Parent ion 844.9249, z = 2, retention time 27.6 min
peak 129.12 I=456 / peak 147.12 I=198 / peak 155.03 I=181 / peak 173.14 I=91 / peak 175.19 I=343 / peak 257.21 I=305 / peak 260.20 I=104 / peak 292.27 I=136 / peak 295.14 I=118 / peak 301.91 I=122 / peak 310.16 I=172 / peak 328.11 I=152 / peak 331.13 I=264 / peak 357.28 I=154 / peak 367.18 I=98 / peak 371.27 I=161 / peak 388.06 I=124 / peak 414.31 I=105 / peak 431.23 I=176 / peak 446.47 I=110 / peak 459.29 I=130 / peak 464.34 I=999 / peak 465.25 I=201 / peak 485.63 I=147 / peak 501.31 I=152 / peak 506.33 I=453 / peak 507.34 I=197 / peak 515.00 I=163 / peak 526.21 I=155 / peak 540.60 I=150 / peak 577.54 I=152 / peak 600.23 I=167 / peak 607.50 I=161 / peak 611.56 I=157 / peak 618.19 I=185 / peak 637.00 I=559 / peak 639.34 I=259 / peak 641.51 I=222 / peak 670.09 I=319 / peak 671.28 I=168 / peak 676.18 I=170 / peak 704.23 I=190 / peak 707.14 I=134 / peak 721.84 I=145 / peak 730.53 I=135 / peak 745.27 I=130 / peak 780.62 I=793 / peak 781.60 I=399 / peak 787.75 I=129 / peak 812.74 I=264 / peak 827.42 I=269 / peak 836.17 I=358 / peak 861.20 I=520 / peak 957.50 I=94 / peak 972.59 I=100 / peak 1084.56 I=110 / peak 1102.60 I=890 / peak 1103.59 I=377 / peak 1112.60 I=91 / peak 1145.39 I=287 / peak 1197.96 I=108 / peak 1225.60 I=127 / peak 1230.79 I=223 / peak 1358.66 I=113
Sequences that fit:
#1 MAQGAKPGEGGQLPGYK, near certain, 99%
Mods: none; Formula: C73H117N21O23S; Calculated mass: 1687.8352 Da; Precursor error: +0.0 ppm; Cleavages seen: 9 of 16; Protein's organism: Mycolicibacterium smegmatis; Residues whose order the peaks leave open: M1-Q3, P7-Q12
Peaks accounted for:
peak 129.12 I=456 "y(1)-H2O+" / peak 147.12 I=198 "y(1)+" / peak 155.03 I=181 "unassigned" / peak 173.14 I=91 "unassigned" / peak 175.19 I=343 "a(2)+" / peak 257.21 I=305 "unassigned" / peak 260.20 I=104 "unassigned" / peak 292.27 I=136 "y(2)-H2O+" / peak 295.14 I=118 "unassigned" / peak 301.91 I=122 "unassigned" / peak 310.16 I=172 "y(2)+" / peak 328.11 I=152 "unassigned" / peak 331.13 I=264 "b(3)+" / peak 357.28 I=154 "unassigned" / peak 367.18 I=98 "y(3)+" / peak 371.27 I=161 "b(4)-NH3+" / peak 388.06 I=124 "b(4)+" / peak 414.31 I=105 "unassigned" / peak 431.23 I=176 "a(5)+" / peak 446.47 I=110 "unassigned" / peak 459.29 I=130 "b(5)+" / peak 464.34 I=999 "y(4)+" / peak 465.25 I=201 "y(4)+ isotope" / peak 485.63 I=147 "unassigned" / peak 501.31 I=152 "unassigned" / peak 506.33 I=453 "unassigned" / peak 507.34 I=197 "unassigned" / peak 515.00 I=163 "unassigned" / peak 526.21 I=155 "unassigned" / peak 540.60 I=150 "unassigned" / peak 577.54 I=152 "y(5)+" / peak 600.23 I=167 "unassigned" / peak 607.50 I=161 "unassigned" / peak 611.56 I=157 "unassigned" / peak 618.19 I=185 "unassigned" / peak 637.00 I=559 "unassigned" / peak 639.34 I=259 "unassigned" / peak 641.51 I=222 "unassigned" / peak 670.09 I=319 "unassigned" / peak 671.28 I=168 "unassigned" / peak 676.18 I=170 "unassigned" / peak 704.23 I=190 "unassigned" / peak 707.14 I=134 "unassigned" / peak 721.84 I=145 "unassigned" / peak 730.53 I=135 "unassigned" / peak 745.27 I=130 "unassigned" / peak 780.62 I=793 "unassigned" / peak 781.60 I=399 "unassigned" / peak 787.75 I=129 "unassigned" / peak 812.74 I=264 "unassigned" / peak 827.42 I=269 "unassigned" / peak 836.17 I=358 "precursor-H2O++" / peak 861.20 I=520 "unassigned" / peak 957.50 I=94 "unassigned" / peak 972.59 I=100 "unassigned" / peak 1084.56 I=110 "y(11)-H2O+ or a(12)+" / peak 1102.60 I=890 "y(11)+" / peak 1103.59 I=377 "y(11)+ isotope" / peak 1112.60 I=91 "b(12)+" / peak 1145.39 I=287 "unassigned" / peak 1197.96 I=108 "unassigned" / peak 1225.60 I=127 "b(13)+" / peak 1230.79 I=223 "y(12)+" / peak 1358.66 I=113 "y(14)+"

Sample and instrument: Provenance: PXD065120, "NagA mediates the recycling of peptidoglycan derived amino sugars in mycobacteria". Origin (species): Mycolicibacterium smegmatis. Experimental condition: material: whole cells; medium: Middlebrook 7H9; time: mid-exponential phase (OD600 0.8); genotype: wild type. The digesting enzyme was trypsin. Instrument used: Orbitrap Fusion. Expect fragment mass errors of up to 0.5 m/z.